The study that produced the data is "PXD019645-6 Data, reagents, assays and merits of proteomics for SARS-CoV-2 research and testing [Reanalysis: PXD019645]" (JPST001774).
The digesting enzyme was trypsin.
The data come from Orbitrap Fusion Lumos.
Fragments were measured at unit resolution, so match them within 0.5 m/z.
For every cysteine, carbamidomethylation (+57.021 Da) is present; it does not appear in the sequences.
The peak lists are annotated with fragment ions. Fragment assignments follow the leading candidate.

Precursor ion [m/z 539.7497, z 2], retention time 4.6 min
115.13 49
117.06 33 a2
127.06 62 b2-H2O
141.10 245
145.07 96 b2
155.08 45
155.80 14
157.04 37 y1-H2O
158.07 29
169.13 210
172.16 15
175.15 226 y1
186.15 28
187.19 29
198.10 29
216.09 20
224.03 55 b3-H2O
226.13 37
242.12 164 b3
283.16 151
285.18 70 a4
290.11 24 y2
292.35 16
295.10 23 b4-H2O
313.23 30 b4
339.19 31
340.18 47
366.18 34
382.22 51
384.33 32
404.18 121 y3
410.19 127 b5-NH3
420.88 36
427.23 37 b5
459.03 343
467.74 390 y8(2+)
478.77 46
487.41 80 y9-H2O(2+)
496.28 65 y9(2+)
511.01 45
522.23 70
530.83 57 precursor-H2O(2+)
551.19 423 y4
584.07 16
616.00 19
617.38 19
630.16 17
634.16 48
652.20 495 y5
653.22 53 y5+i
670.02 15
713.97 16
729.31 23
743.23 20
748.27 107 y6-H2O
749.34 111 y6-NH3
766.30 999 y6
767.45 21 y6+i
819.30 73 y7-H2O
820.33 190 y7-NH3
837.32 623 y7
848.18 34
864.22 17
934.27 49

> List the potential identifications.
SGPANTFNDR
Estimated confidence: 0.99